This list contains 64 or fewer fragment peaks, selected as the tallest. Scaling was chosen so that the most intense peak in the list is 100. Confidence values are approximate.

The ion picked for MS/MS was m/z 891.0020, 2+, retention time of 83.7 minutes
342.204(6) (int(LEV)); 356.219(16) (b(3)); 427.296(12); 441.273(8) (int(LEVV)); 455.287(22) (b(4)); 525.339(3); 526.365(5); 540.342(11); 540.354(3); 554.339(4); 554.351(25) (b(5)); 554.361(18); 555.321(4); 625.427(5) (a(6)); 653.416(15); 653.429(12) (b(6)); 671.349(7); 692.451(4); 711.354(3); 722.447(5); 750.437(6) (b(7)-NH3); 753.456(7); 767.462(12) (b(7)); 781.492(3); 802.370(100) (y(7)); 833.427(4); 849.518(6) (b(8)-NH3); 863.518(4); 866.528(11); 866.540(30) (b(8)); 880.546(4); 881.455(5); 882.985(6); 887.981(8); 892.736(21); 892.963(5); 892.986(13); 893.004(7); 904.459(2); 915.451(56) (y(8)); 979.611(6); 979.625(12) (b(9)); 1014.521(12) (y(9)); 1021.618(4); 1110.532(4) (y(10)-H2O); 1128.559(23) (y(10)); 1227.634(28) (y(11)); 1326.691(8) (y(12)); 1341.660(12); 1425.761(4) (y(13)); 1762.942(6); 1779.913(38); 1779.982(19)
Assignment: ILEVVVNVIPNTEGER
ID confidence: 90%
Mods: none
Precursor mass error: +9.2 ppm
Bond coverage: 7 of 15
Order not shown by the fragments: I1-E3, P10-R16

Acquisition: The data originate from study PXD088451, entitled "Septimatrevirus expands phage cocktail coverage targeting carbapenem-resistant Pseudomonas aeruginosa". Protease for the digest: trypsin. These spectra were measured on timsTOF HT.